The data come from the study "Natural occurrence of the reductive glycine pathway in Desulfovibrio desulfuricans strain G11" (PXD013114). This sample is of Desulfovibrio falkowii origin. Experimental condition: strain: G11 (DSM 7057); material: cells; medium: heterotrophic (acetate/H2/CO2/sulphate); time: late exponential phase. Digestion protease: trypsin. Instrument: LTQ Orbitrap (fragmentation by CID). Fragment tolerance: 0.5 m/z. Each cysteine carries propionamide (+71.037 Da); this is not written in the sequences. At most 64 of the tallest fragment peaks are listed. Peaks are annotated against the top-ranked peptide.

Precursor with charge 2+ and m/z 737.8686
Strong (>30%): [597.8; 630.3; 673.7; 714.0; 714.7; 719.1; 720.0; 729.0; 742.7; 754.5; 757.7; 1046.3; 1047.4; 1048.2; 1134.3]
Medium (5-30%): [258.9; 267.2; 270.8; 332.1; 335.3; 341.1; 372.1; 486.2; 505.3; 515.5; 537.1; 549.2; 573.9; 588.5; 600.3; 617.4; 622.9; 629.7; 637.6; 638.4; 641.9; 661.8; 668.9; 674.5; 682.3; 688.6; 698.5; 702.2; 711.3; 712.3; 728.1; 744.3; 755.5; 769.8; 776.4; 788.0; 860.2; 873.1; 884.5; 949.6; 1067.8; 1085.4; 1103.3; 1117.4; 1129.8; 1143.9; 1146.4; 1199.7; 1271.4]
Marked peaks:
| m/z | ion |
|---|---|
| 372.1 | y4 |
| 744.3 | y7 +ENE |
| 1134.3 | y11 |
| 617.4 | y12(2+) +V |
| 673.7 | y13(2+) +L |
| 341.1 | b4 |
| 1103.3 | b11 |
| 1117.4 | y11-17 |
| 1085.4 | b11-18 |
| 729.0 | precursor-18(2+) |
Potential peptides:
1. GALVGSVM[Oxidation]ENEPAGK - 0.90
PTMs: oxidation on M8; Theoretical neutral mass: 1473.7133 Da; Precursor mass error: +6.3 ppm